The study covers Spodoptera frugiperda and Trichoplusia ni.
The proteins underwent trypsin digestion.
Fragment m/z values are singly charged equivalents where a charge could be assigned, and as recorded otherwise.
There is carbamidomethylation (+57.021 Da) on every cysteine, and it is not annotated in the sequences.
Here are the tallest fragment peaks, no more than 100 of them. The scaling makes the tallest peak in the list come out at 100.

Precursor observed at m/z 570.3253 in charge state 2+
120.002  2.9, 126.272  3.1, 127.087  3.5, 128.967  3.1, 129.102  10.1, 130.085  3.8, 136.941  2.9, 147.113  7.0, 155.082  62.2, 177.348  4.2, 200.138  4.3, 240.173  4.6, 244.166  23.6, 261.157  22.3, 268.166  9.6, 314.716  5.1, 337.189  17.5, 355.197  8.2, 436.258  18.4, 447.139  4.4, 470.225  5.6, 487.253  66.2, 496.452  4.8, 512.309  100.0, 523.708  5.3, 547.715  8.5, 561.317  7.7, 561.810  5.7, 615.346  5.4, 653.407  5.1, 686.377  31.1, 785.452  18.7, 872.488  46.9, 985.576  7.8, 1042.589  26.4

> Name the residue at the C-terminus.
K, lysine.

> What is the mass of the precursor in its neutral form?
Evaluating 2 × (m/z − 1.00728) gives 1138.636 Da.

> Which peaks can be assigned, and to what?
* 147.113 = y1
* 261.157 = y2
* 487.253 = y4
* 615.346 = y5
* 686.377 = y6
* 785.452 = y7
* 872.488 = y8
* 985.576 = y9
* 1042.589 = y10
* 155.082 = b2
* 268.166 = b3
* 355.197 = b4
* 653.407 = b7
* 129.102 = y1-H2O
* 130.085 = y1-NH3
* 470.225 = y4-NH3
* 337.189 = b4-H2O
* 436.258 = b5-H2O
* 127.087 = a2
* 240.173 = a3
* 561.317 = precursor-H2O++
* 561.810 = precursor-NH3++
* 200.138 = AK internal

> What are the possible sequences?
PGLSVAKPENK
Estimated confidence: 99%
Could also be: none close

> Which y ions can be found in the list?
y1, y2, y4, y5, y6, y7, y8, y9 and y10.

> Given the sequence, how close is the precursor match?
The calculated m/z equals 570.3246; accordingly, the error equals +1.2 ppm.

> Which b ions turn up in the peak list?
b2, b3, b4 and b7.